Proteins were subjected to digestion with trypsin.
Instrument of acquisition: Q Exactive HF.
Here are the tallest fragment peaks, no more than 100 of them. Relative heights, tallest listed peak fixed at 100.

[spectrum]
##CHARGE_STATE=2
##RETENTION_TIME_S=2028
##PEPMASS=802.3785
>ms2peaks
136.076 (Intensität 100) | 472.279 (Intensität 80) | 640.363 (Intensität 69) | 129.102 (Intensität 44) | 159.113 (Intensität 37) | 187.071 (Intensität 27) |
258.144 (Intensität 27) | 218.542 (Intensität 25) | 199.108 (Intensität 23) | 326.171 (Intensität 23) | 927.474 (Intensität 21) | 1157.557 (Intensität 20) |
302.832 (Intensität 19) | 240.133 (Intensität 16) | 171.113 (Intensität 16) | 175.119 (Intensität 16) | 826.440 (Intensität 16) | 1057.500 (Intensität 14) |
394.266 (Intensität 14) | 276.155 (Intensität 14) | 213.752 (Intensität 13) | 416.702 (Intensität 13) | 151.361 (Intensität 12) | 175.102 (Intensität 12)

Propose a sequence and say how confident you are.
EGYPTETGEPAPVEK (prob. 99%)

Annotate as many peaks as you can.
immonium Y at 136.076; y(4) at 472.279; y(6) at 640.363; y(1)-18 at 129.102; b(2) at 187.071; y(2)-18 at 258.144; int(PT) at 199.108; int(PVE) at 326.171; y(9) at 927.474; y(11) at 1157.557; int(PT-28) at 171.113; y(8) at 826.440; y(2) at 276.155

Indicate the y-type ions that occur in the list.
y2, y4, y6, y8, y9 and y11.

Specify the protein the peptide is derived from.
Thiosulfate sulfurtransferase TUM1 (Aud_009694, A0A8H3P6R2, Aspergillus udagawae), residues 175 to 189 (not unique: other genes encoding it, 2).

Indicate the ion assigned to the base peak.
m/z 136.076 is due to immonium Y, that is, the immonium ion of tyrosine.

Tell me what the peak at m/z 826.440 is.
The signal at m/z 826.440 is annotated y(8): the last 8 residues (GEPAPVEK), charge 1+.